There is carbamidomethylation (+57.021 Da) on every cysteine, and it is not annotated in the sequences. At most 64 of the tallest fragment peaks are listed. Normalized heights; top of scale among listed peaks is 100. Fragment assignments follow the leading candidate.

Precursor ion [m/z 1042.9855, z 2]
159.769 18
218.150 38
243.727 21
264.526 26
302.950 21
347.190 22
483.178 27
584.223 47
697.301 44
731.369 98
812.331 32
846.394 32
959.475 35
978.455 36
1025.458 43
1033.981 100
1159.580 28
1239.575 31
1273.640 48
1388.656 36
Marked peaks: 218.150 is y2, 347.190 is y3, 483.178 is b4, 584.223 is b5, 697.301 is b6, 731.369 is y6, 812.331 is b7, 846.394 is y7, 959.475 is y8, 1033.981 is precursor-H2O++, 1159.580 is y10, 1239.575 is b11, 1273.640 is y11, 1388.656 is y12
Best match: ACNHTIDNSILDQQQEAK (prob. 99%)
Modified residues: only the fixed ones
Elemental formula: C84H137N27O33S
Error: -1.4 ppm
Matched intensity: 79%
Bond coverage: 10 of 17
Neutral mass: 2083.956 Da

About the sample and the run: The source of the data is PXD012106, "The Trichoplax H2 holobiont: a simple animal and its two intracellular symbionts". Sample source (organism): Trichoplax sp. H2. Sample details: material: whole animals. Digestion of the proteins employed trypsin. Tandem mass spectra were obtained on Q Exactive by means of HCD fragmentation.